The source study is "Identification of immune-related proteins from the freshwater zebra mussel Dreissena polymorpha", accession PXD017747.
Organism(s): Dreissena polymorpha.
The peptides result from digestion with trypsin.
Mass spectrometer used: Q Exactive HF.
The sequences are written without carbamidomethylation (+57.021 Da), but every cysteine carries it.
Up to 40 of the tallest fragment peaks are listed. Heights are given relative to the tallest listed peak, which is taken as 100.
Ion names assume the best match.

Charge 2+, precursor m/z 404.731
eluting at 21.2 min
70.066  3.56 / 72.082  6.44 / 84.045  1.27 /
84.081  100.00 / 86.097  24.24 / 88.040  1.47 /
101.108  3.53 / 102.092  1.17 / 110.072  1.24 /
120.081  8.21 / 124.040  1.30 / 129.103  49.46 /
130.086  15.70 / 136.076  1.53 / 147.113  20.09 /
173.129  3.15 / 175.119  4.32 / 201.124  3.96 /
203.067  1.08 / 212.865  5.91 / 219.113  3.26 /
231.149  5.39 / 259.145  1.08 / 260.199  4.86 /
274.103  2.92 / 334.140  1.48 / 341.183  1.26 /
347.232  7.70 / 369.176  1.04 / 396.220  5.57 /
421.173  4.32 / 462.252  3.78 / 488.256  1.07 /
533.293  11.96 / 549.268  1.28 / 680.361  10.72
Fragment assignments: immonium K-NH3 84.08 | immonium L/I 86.10 | immonium D 88.04 | a1 101.11 | immonium F 120.08 | y1-H2O 129.10 | y1-NH3 130.09 | y1 147.11 | b2-NH3 259.15 | y2 260.20 | internal-ADS 274.10 | internal-FAD 334.14 | y3 347.23 | precursor-NH3(2+) 396.22 | internal-FADS 421.17 | y4 462.25 | y5 533.29 | b5 549.27 | y6 680.36
First choice: KFADSLK
Certainty: firm
Formula: C37H61N9O11; Calculated monoisotopic mass: 807.4491 Da; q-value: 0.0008; Measured neutral mass: 807.447 Da; Residues the ladder does not order: none